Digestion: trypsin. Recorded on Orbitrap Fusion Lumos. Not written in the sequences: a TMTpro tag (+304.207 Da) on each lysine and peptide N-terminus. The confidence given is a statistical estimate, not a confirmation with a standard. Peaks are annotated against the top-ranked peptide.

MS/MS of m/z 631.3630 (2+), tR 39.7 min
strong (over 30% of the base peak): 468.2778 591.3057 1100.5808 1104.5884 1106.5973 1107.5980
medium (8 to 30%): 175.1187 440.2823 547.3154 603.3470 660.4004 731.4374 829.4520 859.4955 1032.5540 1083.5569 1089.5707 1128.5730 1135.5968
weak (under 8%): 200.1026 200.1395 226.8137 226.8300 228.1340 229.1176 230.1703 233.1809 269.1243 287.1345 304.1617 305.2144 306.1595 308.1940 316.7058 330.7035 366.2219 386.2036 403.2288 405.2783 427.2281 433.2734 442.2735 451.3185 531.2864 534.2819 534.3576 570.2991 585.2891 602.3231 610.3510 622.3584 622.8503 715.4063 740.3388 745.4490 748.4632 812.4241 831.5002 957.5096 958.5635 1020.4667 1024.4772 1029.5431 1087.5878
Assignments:
| m/z | ion |
|---|---|
| 175.1187 | y1 +R |
| 304.1617 | y2 +E |
| 403.2288 | y3 +V |
| 531.2864 | y4 +Q |
| 602.3231 | y5 +A |
| 715.4063 | y6 +L |
| 829.4520 | y7 +N |
| 433.2734 | b1 +Q |
| 547.3154 | b2 +N |
| 660.4004 | b3 +L |
| 731.4374 | b4 +A |
| 859.4955 | b5 +Q |
| 958.5635 | b6 +V |
| 287.1345 | y2-NH3 |
| 386.2036 | y3-NH3 |
| 812.4241 | y7-NH3 |
| 405.2783 | a1 |
| 831.5002 | a5 |
| 622.3584 | p-H2O^2+ |
| 622.8503 | p-NH3^2+ |
| 427.2281 | internal NLAQ |
| 305.2144 | cleaved tag |
Candidate: QNLAQVER, 0.99
PTMs: only the fixed ones
Matched intensity: 24%
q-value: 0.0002
Measured neutral mass: 1260.711 Da